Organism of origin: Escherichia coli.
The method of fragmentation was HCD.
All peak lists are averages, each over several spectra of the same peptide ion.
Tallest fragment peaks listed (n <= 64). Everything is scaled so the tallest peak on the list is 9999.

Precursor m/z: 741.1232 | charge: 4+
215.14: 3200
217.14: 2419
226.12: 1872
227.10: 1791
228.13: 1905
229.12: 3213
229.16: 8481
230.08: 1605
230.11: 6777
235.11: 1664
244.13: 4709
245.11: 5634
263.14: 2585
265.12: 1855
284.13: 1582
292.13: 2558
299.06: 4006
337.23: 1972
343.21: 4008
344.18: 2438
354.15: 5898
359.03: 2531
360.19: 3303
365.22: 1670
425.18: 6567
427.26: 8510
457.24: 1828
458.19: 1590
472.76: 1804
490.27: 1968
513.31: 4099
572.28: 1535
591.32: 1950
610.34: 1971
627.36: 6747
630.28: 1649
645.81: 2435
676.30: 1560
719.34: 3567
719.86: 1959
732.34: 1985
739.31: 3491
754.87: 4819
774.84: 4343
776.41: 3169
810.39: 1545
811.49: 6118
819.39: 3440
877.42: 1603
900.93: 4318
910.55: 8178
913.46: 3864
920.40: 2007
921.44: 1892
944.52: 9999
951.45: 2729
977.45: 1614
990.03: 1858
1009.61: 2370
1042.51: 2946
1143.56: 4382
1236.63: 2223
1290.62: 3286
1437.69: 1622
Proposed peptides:
* MSMAQTAHSQFEQAYQLVVAINGPLAR (prob. 90%)
Mods: none | Formula: C129H205N37O39S2 | Source protein: Chromosome partition protein MukB (mukB, P22523) | Residues: 465-491 | Residues the ladder does not order: M1-Q13, Y15-Q16, A20-I21, G23-R27
Annotation:
513.31,y5
627.36,y6 +N
811.49,y8 +AI
910.55,y9 +V
1009.61,y10 +V
739.31,b13²⁺
774.84,b14²⁺ +A
920.40,b16²⁺ +YQ
610.34,y6-NH3